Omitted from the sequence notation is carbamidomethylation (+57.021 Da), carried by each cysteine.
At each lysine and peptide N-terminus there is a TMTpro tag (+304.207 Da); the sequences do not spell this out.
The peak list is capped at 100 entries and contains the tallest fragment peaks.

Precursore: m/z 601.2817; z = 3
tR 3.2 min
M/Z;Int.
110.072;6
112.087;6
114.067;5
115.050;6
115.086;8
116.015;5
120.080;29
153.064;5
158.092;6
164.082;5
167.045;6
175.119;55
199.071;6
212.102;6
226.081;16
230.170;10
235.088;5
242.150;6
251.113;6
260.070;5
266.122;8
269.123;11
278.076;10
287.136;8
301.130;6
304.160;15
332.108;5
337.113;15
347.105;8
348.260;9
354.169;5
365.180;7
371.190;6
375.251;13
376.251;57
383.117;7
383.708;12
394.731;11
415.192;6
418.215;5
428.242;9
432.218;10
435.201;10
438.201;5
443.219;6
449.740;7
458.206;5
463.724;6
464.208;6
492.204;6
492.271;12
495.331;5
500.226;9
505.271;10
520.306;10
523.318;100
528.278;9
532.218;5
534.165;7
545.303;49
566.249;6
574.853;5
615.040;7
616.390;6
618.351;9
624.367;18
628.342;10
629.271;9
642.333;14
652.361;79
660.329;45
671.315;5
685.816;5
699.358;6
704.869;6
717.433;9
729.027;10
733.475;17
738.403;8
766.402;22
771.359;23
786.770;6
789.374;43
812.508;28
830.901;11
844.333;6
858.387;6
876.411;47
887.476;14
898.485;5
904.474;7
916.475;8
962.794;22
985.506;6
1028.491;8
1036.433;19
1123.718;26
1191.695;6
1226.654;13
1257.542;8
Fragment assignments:
- 523.318: b2
- 652.361: b3
- 376.251: b1
- 175.119: y1
- 545.303: y4
- 876.411: y7
- 660.329: y5
- 789.374: y6
- 120.080: imm. F
- 771.359: y6-H2O
- 766.402: b4
- 1036.433: y8
- 624.367: a3
- 304.160: y2
- 432.218: y3
- 348.260: a1
- 528.278: y4-NH3
- 287.136: y2-NH3
- 738.403: a4
- 1257.542: b8
- 415.192: y3-NH3
- 858.387: y7-H2O
- 371.190: internal LQE
- 158.092: y1-NH3
- 112.087: imm. R-NH3
- 242.150: internal LQ
- 332.108: internal SED
Top candidate: AFENCSEDLQER, almost certain, 99%
Modifications: only the fixed ones
Molecular formula: C68[13C]7H117N19[15N]2O28S
Cleavages seen: 11 of 11
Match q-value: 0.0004
From protein: Carbonyl reductase [NADPH] 3 (CBR3, O75828)
Protein's organism: Homo sapiens

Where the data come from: Taxon: Homo sapiens. The sample: run type: fraction series; material: spinal cord tissue; extract: high-pH reversed-phase peptide fraction; fraction: 28. Protease used: trypsin. Instrument: Orbitrap Astral; fragmentation: HCD.